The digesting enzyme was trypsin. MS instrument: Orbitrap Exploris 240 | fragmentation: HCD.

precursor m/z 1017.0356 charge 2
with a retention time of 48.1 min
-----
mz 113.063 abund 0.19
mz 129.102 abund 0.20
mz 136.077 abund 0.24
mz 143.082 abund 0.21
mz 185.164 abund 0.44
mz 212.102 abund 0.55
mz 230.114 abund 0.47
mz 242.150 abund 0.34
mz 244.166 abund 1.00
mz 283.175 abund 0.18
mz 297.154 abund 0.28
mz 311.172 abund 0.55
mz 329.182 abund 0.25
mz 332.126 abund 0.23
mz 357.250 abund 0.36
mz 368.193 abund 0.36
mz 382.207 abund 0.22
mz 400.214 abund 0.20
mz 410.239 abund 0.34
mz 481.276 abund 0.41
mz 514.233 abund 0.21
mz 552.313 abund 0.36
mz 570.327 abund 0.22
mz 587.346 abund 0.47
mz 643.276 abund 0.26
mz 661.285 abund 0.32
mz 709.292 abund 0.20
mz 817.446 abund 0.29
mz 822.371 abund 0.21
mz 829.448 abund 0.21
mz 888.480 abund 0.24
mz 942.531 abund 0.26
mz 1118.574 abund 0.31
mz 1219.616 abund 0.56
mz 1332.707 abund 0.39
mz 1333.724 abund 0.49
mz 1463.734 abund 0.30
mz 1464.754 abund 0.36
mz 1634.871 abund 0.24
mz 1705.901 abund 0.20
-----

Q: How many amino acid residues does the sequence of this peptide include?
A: Peptide length = 20 residues.

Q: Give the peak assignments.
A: {"y2 +PK": 244.17, "y3 +L": 357.25, "y5 +TE": 587.35, "y7 +MV": 817.45, "y8 +A": 888.48, "y10 +TE": 1118.57, "y11 +T": 1219.62, "y12 +I": 1332.71, "y13 +M": 1463.73, "b2 +AA": 143.08, "b3 +S": 230.11, "b4 +V": 329.18, "b5 +A": 400.21, "b7 +GL": 570.33, "y1-H2O": 129.10, "b3-H2O": 212.10, "b4-H2O": 311.17, "b5-H2O": 382.21, "b7-H2O": 552.31, "AGL internal": 242.15, "EAM internal": 332.13}

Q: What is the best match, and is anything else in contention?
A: AASVAGLMITTEAMVTELPK
Certainty: 99%

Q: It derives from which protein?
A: Chaperonin GroEL (groL, A0ABD4KMS5, Vibrio anguillarum), residues 507 to 526.